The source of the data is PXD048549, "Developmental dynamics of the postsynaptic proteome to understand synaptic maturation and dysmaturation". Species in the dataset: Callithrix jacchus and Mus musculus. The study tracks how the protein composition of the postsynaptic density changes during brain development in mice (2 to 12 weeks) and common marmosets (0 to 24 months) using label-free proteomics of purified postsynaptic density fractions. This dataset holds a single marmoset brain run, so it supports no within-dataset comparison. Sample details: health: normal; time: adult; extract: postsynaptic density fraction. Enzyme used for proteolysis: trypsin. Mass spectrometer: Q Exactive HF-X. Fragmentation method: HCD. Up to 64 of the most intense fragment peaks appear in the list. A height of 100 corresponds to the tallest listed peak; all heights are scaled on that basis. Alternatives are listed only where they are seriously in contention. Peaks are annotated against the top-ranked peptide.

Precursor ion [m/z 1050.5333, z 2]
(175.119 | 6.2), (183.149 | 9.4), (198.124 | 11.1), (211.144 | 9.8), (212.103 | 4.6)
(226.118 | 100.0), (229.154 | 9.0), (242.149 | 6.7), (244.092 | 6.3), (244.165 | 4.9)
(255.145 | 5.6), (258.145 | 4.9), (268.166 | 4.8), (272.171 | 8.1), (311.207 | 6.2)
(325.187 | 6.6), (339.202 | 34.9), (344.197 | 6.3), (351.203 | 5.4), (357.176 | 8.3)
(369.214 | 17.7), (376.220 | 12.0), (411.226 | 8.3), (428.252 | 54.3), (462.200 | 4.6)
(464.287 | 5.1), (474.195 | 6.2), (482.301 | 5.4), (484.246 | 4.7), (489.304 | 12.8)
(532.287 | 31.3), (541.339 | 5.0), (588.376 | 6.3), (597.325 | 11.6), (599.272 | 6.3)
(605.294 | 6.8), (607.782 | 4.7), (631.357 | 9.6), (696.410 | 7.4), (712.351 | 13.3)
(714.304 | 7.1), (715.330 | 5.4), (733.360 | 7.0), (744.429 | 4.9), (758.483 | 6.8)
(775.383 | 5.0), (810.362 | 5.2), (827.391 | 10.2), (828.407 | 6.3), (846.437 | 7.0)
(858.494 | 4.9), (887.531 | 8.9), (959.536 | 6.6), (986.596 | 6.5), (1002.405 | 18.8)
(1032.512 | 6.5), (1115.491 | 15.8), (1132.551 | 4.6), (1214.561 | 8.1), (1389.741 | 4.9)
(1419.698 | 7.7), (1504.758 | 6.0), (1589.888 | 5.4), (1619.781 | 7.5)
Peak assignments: 242.149: b(2)+ | 357.176: b(3)+ | 411.226: y(4)-NH3+ | 428.252: y(4)+ | 541.339: y(5)+ | 715.330: b(7)-H2O+ | 733.360: b(7)+ | 846.437: b(8)+
Best candidate: LQDAFSAIGQNADLDLPQIA, 90%
Theoretical neutral mass: 2099.0535 Da
Cleavages seen: 6 of 19
Measured neutral mass: 2099.052 Da